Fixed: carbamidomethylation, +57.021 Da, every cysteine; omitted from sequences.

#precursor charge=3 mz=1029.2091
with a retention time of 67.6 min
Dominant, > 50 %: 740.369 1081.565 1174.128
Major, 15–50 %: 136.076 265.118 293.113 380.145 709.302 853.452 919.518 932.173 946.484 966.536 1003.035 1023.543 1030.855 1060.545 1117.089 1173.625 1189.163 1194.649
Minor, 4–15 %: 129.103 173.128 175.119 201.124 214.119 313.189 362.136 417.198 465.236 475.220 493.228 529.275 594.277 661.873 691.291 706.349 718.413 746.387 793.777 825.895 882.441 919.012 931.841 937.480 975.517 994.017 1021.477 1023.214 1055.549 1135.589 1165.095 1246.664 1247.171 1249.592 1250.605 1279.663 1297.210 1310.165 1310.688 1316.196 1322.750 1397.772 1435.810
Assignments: 136.076 [Y immonium] | 173.128 [int SL-CO] | 175.119 [y1] | 201.124 [int SL] | 265.118 [a2] | 293.113 [b2] | 313.189 [int PSK] | 362.136 [b3-H2O] | 380.145 [b3] | 417.198 [int SLTD] | 465.236 [a4] | 475.220 [b4-H2O] | 493.228 [b4] | 529.275 [y4] | 594.277 [b5] | 661.873 [y11^2] | 691.291 [b6-H2O] | 709.302 [b6] | 718.413 [y12^2] | 740.369 [y6] | 825.895 [b15^2] | 853.452 [y7] | 882.441 [b16^2] | 919.012 [y16^2] | 919.518 [y16^2 isotope] | 931.841 [y25^3] | 932.173 [y25^3 isotope] | 937.480 [b17-H2O^2] | 946.484 [b17^2] | 966.536 [y8] | 994.017 [b18-H2O^2] | 1003.035 [b18^2] | 1021.477 [b9] | 1023.214 [prec-H2O^3] | 1023.543 [prec-NH3^3] | 1060.545 [b19^2] | 1081.565 [y9] | 1117.089 [b20^2] | 1165.095 [b21-NH3^2] | 1173.625 [b21^2] | 1174.128 [b21^2 isotope] | 1189.163 [y21^2] | 1194.649 [y10] | 1246.664 [y22^2] | 1247.171 [y22^2 isotope] | 1249.592 [b11] | 1250.605 [b11 isotope] | 1297.210 [y23^2] | 1322.750 [y11] | 1435.810 [y12]
Best candidate: YESLTDPSKLDSGKELKIDIIPNPQER
Certainty: near certain
Modifications: none | Elemental formula: C135H221N35O47 | Theoretical neutral mass: 3084.5979 Da | Explained intensity: 87% | Bond coverage: 16 of 26 | Measured neutral mass: 3084.605 Da | Stretches of unproven order: Y1-E2, P7-K9, L10-D11, S12-E15, P22-N23, P24-E26

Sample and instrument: Material from Homo sapiens was analysed. The sample: extract: whole proteome; method: triplex SILAC (light/medium/heavy), basic reversed-phase fractionation, Q Exactive; silac mix: light DMSO, medium lenalidomide 1 uM, heavy lenalidomide 10 uM; fraction: 10. For digestion, trypsin was used. Fragmentation by HCD.